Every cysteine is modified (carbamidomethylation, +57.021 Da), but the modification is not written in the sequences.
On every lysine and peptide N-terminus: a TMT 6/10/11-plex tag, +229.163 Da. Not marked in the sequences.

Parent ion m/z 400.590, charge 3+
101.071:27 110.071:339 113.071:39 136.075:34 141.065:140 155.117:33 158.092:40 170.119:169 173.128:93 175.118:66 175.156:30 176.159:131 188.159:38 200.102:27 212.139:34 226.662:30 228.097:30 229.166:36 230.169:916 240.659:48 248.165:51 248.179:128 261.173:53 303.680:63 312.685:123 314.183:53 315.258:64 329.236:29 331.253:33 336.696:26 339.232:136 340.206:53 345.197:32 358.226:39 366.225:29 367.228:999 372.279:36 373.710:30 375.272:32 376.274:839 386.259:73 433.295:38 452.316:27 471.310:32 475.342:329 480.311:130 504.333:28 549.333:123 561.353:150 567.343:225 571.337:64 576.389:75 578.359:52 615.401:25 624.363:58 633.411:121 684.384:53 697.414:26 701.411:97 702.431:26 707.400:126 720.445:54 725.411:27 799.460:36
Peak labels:
376.27 → y1
475.34 → y2
576.39 → y3
633.41 → y4
720.45 → y5
367.23 → b1
480.31 → b2
240.66 → b2^2
567.34 → b3
624.36 → b4
312.69 → b4^2
725.41 → b5
615.40 → y4-H2O
702.43 → y5-H2O
549.33 → b3-H2O
303.68 → b4-H2O^2
707.40 → b5-H2O
339.23 → a1
452.32 → a2
697.41 → a5
110.07 → H immonium
230.17 → cleaved tag
Best match: HLSGTVK (very strong, 99%)
Mods: only the fixed ones; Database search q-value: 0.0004; Measured neutral mass: 1198.748 Da; Residues the ladder does not order: none

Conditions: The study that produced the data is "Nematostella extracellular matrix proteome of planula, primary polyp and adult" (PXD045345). This one is from Nematostella vectensis. Recorded for this sample: material: decellularized mesoglea (extracellular matrix). Proteolysis was carried out with trypsin. Data were collected on Q Exactive.